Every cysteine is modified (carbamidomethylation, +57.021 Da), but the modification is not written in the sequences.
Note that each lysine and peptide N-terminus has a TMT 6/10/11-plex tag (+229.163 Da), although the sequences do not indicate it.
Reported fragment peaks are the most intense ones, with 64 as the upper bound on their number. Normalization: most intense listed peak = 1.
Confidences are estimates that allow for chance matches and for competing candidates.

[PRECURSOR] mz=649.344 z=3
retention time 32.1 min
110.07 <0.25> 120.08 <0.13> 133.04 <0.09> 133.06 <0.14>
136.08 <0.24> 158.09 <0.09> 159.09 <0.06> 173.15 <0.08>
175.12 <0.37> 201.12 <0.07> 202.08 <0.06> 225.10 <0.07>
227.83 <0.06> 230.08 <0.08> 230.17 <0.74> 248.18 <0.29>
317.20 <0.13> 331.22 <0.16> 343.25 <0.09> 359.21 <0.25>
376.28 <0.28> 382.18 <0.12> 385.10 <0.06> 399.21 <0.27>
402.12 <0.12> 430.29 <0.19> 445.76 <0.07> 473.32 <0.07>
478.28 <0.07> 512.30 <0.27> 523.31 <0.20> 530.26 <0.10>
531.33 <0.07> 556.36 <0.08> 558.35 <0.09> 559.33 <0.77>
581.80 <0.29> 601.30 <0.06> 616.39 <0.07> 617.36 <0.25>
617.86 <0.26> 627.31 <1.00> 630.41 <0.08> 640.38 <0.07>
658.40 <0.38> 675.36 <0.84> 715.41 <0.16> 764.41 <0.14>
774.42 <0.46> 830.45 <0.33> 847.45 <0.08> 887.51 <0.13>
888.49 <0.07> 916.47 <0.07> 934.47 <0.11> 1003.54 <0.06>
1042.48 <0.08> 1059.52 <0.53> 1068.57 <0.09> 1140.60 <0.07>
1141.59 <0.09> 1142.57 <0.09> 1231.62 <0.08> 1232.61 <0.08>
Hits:
1. SLEVGDNDLVYISHR | firm
Formula: C82[13C]4H137N22[15N]O28 | Calculated monoisotopic mass: 1945.0108 Da | Explained intensity: 57% | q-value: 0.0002 | Observed mass: 1945.010 Da
Peak labels: y1 = 175.12, y3 = 399.21, y4 = 512.30, y5 = 675.36, y6 = 774.42, y7 = 887.51, y10 = 1231.62, b1 = 317.20, b2 = 430.29, b3 = 559.33, b4 = 658.40, b5 = 715.41, b6 = 830.45, b8 = 1059.52, y1-NH3 = 158.09, y3-NH3 = 382.18, b4-H2O = 640.38, b8-NH3 = 1042.48, a3 = 531.33, a4 = 630.41, internal IS = 201.12, internal DN-CO = 202.08, internal SH = 225.10, internal DN = 230.08, internal GDND = 402.12, immonium H = 110.07, immonium Y = 136.08, intact tag = 230.17

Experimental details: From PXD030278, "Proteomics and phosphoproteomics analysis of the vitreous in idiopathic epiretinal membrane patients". Sample from Homo sapiens. Digested with trypsin. Acquired on Orbitrap Exploris 480 with HCD.